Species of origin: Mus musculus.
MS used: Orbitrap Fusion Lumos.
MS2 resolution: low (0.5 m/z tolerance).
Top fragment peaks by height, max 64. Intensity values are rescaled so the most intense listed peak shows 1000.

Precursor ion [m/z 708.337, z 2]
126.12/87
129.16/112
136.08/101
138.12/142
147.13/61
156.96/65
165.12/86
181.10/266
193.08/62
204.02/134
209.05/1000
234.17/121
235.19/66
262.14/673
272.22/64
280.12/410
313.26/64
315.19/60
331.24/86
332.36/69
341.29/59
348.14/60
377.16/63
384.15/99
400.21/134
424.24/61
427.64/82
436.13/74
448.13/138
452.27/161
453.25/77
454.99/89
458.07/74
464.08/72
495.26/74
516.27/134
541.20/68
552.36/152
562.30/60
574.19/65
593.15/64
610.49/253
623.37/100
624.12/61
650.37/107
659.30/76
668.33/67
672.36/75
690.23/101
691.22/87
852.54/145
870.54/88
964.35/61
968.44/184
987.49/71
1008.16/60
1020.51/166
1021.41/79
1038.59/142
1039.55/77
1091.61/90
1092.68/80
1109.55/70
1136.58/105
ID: HAAPAPSAKSS(+79.97)PSK
Estimated confidence: 0.70
Alternative assignments: HAAPAPSAKS(+79.97)SPSK (confidence 0.20); HAAPAPS(+79.97)AKSSPSK (confidence 0.05)
Localization is not certain.
Protein: Dihydropyrimidinase-related protein 1 (Crmp1, P97427)
What each peak is (first sequence): 209.05 b2, 262.14 b3-H2O, 280.12 b3, 181.10 a2, 968.44 y9, 1038.59 y11-H3PO4, 448.13 b5, 400.21 y4-H3PO4, 234.17 y2, 129.16 y1-H2O, 1136.58 y11, 870.54 y9-H3PO4, 331.24 y3, 987.49 b11-H3PO4, 1109.55 y12-H3PO4, 313.26 y3-H2O, 377.16 b4, 147.13 y1